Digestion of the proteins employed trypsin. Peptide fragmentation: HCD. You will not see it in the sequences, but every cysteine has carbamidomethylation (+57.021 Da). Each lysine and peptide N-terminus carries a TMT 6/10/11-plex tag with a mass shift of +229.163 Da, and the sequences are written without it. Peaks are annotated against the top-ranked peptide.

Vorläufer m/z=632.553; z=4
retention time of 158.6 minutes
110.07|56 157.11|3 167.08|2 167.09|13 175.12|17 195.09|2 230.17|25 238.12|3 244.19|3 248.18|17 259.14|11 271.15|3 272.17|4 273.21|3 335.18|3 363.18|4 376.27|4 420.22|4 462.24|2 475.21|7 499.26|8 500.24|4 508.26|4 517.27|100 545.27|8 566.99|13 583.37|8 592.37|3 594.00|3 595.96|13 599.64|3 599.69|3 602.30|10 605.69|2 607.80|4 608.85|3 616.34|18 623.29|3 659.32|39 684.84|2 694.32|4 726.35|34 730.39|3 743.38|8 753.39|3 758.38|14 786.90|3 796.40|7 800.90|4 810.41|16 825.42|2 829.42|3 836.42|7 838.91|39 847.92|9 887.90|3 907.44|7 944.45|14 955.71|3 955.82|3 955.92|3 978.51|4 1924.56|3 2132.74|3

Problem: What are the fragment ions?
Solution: y1 +R (175.12) | y4 +SAS (420.22) | y5 +P (517.27) | y5^2 (259.14) | y6 +V (616.34) | y7 +H (753.39) | y10 +PAG (978.51) | b3 +EGE (545.27) | b4 +G (602.30) | b5 +G (659.32) | b6 +V (758.38) | b7 +A (829.42) | b8 +D (944.45) | b11^2 +GGR (607.80) | b13^2 +PG (684.84) | b17^2 (887.90) | y1-H2O (157.11) | y5-H2O (499.26) | y5-NH3 (500.24) | y16-H3PO4^2 (743.38) | y17-H3PO4^2 (800.90) | y18-H3PO4^2 (836.42) | b14-H3PO4^2 (726.35) | b17-H3PO4^2 (838.91) | b18-H3PO4^2 (907.44) | a6 (730.39) | internal GH-CO (167.09) | internal GH (195.09) | internal GGR (271.15) | internal PAGH (363.18) | internal PAGHV (462.24) | H immonium (110.07) | cleaved tag (230.17)

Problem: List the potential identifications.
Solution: EGEGGVADGGRPGT(+79.97)PAGHVPSASR
Certainty: confident

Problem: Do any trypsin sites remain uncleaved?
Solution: No missed cleavages.

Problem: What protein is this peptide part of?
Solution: MYND-type domain-containing protein (CHLRE_02g087000v5, A0A2K3E0Z5), residues 1048 to 1071.